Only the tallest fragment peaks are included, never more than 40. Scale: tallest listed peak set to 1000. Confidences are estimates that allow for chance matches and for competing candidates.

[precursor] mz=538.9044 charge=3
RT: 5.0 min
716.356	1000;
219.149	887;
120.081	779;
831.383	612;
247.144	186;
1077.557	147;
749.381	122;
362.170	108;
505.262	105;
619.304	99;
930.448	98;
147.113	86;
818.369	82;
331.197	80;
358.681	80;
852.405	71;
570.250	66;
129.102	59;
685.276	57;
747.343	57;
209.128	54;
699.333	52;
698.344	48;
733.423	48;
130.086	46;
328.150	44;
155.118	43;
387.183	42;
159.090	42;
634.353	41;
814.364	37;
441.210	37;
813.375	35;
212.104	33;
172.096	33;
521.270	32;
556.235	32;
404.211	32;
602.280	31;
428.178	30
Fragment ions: 147.113 = y1, 331.197 = y3, 129.102 = y1-H2O, 130.086 = y1-NH3, 159.090 = immonium W
Ranking:
#1 GAHQGAC(+57.02)ADWETPSK - low, 60%
Precursor neutral mass: 1613.691 Da

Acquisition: The proteins had been digested by trypsin. Tandem mass spectra were obtained on Orbitrap Fusion Lumos.